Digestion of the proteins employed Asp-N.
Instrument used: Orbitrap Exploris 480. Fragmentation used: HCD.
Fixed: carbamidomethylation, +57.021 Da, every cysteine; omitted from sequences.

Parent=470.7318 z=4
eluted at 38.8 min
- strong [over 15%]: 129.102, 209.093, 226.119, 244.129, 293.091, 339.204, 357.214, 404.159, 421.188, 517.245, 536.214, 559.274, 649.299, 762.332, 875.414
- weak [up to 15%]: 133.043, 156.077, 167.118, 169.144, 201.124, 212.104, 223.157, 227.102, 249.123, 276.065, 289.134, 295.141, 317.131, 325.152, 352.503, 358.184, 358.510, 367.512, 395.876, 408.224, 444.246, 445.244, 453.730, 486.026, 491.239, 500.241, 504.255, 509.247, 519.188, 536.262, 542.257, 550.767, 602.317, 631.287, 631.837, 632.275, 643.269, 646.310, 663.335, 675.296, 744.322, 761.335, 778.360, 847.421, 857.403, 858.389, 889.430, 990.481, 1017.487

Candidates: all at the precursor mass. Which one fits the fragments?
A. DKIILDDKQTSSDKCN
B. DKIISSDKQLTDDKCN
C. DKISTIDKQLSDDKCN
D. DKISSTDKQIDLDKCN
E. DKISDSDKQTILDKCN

E: DKISDSDKQTILDKCN. Number of matched b and y ions: 5 for A, 6 for B, 6 for C, 8 for D and 14 for E.

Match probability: 0.99
Ion assignments:
m/z 649.299: y5
m/z 536.214: y4
m/z 226.119: b2-H2O
m/z 244.129: b2
m/z 293.091: y2
m/z 517.245: LDKC internal
m/z 404.159: y3-NH3
m/z 357.214: b3
m/z 421.188: y3
m/z 559.274: b5
m/z 339.204: b3-H2O
m/z 550.767: b10-H2O++
m/z 761.335: b7
m/z 500.241: b9-H2O++
m/z 444.246: b4
m/z 632.275: y5-NH3
m/z 276.065: y2-NH3
m/z 889.430: b8
m/z 325.152: y5++
m/z 519.188: y4-NH3
m/z 201.124: IS internal
m/z 631.287: y5-H2O
m/z 509.247: b9++
m/z 646.310: b6
m/z 1017.487: b9
m/z 227.102: b2-NH3
m/z 133.043: immonium C(cam)
m/z 289.134: KC internal